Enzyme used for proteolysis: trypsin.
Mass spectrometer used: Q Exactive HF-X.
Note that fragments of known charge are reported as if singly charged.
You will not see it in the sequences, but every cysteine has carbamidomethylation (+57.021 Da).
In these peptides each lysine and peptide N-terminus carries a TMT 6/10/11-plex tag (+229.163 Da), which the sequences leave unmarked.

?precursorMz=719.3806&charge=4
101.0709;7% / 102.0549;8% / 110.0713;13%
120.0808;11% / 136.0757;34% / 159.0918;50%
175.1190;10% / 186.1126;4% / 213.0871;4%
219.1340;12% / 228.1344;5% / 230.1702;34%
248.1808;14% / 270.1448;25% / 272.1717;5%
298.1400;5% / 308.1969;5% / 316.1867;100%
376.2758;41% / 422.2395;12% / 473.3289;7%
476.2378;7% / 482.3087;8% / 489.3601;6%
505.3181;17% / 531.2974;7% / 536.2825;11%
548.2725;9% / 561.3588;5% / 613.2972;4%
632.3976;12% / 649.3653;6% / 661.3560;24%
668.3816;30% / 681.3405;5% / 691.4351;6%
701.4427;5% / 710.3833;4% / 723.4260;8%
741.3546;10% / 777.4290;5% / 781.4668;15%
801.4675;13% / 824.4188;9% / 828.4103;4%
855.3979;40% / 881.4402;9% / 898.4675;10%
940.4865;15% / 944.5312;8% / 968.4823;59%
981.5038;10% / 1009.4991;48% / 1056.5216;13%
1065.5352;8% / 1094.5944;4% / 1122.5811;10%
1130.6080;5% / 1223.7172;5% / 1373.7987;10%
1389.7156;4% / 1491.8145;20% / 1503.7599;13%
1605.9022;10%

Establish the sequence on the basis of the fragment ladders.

Precursor: m/z 719.3806; charge: 4+; neutral mass: 2873.493 Da.

We read the y series from the C-terminus, starting from water plus a proton (19.018):
y1 376.2758: +357.2580 = K(+229.16)
y2 505.3181: +129.0423 = E
y3 668.3816: +163.0635 = Y
y4 781.4668: +113.0852 = L/I
y5 944.5312: +163.0644 = Y
y6 1130.6080: +186.0768 = W
From: last y ion; to: whole peptide (MH+); difference: 1743.89 = an unread stretch

The b series goes from the N-terminus, and its starting value is a proton (1.007):
b2 476.2378: +475.2305 = a gap that may be D + M, after taking off the terminal +229.16 (this step gives no order)
b3 613.2972: +137.0594 = H
b4 741.3546: +128.0574 = Q
b5 855.3979: +114.0433 = N
b6 968.4823: +113.0844 = L/I
b7 1065.5352: +97.0529 = P
b? 1389.7156: +324.1804 = an unread stretch
b? 1503.7599: +114.0443 = N

Given the precursor mass, the b ion at 1503.7599 and the y ion at 1130.6080 break bonds that are 241.14 apart: a gap that may be L/I + Q (this step gives no order)

From these steps alone: [475.2305 Da]HQNLP[324.1804 Da]N[241.14 Da]WYLYEK. Leu and Ile weigh the same, so both are written L.

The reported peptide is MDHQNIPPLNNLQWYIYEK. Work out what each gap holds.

- (+229.16)-MD: calculated 475.230, observed 475.2305
- PLN: calculated 324.180, observed 324.1804
- LQ: calculated 241.143, observed 241.14
Calculated mass 2873.494 Da; observed 2873.493 Da.

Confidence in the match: almost certain
Peak annotations: 101.07 = imm. Q, 102.05 = imm. E, 110.07 = imm. H, 136.08 = imm. Y, 159.09 = imm. W, 230.17 = cleaved tag, 308.20 = internal IPP, 376.28 = y1, 422.24 = internal NIPP, 476.24 = b2, 505.32 = y2, 536.28 = internal PPLNN, 613.30 = b3, 649.37 = internal PPLNNL, 668.38 = y3, 741.35 = b4, 781.47 = y4, 855.40 = b5, 940.49 = a6, 944.53 = y5, 968.48 = b6, 1065.54 = b7, 1130.61 = y6, 1389.72 = b10, 1503.76 = b11